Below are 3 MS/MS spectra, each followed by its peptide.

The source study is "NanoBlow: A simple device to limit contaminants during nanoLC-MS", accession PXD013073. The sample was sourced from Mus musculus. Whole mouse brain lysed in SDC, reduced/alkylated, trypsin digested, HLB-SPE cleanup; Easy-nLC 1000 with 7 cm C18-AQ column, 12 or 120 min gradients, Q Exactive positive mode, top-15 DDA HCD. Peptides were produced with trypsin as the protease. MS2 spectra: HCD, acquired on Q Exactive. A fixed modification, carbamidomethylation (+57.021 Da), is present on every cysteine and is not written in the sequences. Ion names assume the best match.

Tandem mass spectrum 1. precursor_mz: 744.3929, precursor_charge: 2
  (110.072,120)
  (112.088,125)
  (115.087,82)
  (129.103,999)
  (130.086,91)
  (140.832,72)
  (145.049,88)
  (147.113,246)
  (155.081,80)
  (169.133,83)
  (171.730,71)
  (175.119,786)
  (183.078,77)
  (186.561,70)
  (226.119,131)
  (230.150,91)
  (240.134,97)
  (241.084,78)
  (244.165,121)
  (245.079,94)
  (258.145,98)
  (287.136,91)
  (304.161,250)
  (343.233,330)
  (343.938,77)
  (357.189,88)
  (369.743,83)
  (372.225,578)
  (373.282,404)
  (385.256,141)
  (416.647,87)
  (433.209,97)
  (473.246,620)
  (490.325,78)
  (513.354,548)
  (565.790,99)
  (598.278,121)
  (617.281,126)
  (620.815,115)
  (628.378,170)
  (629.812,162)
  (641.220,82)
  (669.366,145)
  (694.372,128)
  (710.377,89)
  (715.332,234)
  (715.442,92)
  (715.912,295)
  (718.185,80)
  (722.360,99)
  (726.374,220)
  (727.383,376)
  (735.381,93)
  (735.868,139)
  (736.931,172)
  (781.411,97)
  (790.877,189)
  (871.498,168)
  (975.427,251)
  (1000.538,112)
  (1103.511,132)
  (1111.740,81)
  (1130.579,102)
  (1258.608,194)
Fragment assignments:
y1 +R	175.12
y3 +PI	385.26
y4 +K	513.35
y5 +D	628.38
y7 +KD	871.50
y8 +E	1000.54
y10 +EE	1258.61
y10²⁺	629.81
b2 +TK	230.15
b5 +EEE	617.28
b8 +KDD	975.43
b9 +K	1103.51
y6-NH3	726.37
y10-H2O²⁺	620.82
prec-H2O²⁺	735.38
prec-NH3²⁺	735.87
Imm-R-NH3	112.09
Suggested sequence: TKEEEKDDKPIR - very strong
Monoisotopic mass: 1486.7627 Da

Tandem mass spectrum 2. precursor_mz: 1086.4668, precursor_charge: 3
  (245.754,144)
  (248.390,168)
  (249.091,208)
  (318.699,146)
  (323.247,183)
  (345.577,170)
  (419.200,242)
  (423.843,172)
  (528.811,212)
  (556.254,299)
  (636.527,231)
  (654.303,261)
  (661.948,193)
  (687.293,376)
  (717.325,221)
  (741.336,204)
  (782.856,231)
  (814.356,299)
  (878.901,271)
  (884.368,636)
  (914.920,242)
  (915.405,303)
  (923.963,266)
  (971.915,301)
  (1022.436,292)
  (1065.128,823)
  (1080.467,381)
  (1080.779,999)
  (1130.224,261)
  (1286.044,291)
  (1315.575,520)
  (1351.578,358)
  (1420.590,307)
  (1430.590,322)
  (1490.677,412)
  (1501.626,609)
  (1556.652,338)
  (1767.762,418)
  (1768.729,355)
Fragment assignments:
y6	654.30
y7 +S	741.34
y12	1315.58
y13 +D	1430.59
y14 +A	1501.63
y16 +HE	1767.76
y16²⁺	884.37
y22²⁺	1286.04
y23²⁺ +M	1351.58
b2 +M(+15.99)T	249.09
b4 +VA	419.20
b5 +H	556.25
b6 +M	687.29
b12	1490.68
b13²⁺ +H	814.36
b16²⁺ +EAD	971.92
b17²⁺ +T	1022.44
prec-CH4SO³⁺	1065.13
prec-H2O³⁺	1080.47
prec-NH3³⁺	1080.78
Suggested sequence: M(+15.99)TVAHMWFDNQIHEADTTEDQSGTSFDK - strong
Monoisotopic mass: 3256.3714 Da

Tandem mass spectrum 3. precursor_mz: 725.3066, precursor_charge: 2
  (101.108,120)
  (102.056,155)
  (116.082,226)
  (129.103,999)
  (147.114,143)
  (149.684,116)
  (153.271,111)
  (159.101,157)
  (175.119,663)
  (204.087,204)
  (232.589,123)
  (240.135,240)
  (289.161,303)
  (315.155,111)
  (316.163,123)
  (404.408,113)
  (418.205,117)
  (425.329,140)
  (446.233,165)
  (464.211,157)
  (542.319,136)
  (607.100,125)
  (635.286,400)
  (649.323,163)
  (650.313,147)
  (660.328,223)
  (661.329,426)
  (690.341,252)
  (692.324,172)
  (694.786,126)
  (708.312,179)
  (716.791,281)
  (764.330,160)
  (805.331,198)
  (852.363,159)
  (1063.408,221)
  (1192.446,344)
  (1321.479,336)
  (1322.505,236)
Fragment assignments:
y1 +R	175.12
y2 +N	289.16
y3 +E	418.21
y6 +EEE	805.33
y8 +EE	1063.41
y9 +E	1192.45
y10 +E	1321.48
b2-H2O	240.14
a1	101.11
prec-NH3²⁺	716.79
Imm-E	102.06
Suggested sequence: KEEEEEEEENR - very strong
Monoisotopic mass: 1448.5903 Da